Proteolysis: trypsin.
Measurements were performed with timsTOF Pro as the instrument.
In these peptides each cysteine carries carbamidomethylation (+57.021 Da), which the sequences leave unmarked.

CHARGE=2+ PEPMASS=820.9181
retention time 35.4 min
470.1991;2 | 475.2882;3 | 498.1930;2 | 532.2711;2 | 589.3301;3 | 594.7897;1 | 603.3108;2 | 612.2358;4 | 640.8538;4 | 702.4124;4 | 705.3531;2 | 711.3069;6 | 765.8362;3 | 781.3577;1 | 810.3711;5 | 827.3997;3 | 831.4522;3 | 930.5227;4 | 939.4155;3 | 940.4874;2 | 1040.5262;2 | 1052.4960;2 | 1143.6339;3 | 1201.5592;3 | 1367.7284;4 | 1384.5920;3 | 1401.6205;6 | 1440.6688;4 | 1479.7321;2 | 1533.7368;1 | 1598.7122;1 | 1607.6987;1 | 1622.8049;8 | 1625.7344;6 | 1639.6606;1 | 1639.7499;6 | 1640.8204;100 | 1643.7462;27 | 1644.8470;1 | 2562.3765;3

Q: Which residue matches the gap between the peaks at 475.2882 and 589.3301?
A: That is a gap of 114.0419, so it matches asparagine (N) (residue mass 114.0429).

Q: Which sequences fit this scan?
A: ASDSHNVVEINTGLGK
Certainty: 0.99

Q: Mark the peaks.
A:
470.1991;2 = a5 | 475.2882;3 = y5 | 498.1930;2 = b5 | 532.2711;2 = n/a | 589.3301;3 = y6 | 594.7897;1 = n/a | 603.3108;2 = n/a | 612.2358;4 = b6 | 640.8538;4 = y12(2+) | 702.4124;4 = y7 | 705.3531;2 = n/a | 711.3069;6 = b7 | 765.8362;3 = n/a | 781.3577;1 = n/a | 810.3711;5 = b8 | 827.3997;3 = n/a | 831.4522;3 = y8 | 930.5227;4 = y9 | 939.4155;3 = b9 | 940.4874;2 = n/a | 1040.5262;2 = n/a | 1052.4960;2 = b10 | 1143.6339;3 = y11 | 1201.5592;3 = n/a | 1367.7284;4 = y13 | 1384.5920;3 = n/a | 1401.6205;6 = n/a | 1440.6688;4 = n/a | 1479.7321;2 = n/a | 1533.7368;1 = n/a | 1598.7122;1 = n/a | 1607.6987;1 = n/a | 1622.8049;8 = n/a | 1625.7344;6 = n/a | 1639.6606;1 = n/a | 1639.7499;6 = n/a | 1640.8204;100 = parent | 1643.7462;27 = n/a | 1644.8470;1 = n/a | 2562.3765;3 = n/a

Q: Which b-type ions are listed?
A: b5, b6, b7, b8, b9 and b10.

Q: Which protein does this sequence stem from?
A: trypsin (A0A8C1XKX4, Cyprinus carpio), residues 234 to 249; the same sequence is also encoded elsewhere (other genes: 9).

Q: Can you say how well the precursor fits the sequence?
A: Calculation gives m/z 820.9156, hence an error of +3.1 ppm.

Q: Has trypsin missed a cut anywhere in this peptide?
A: Count: 0.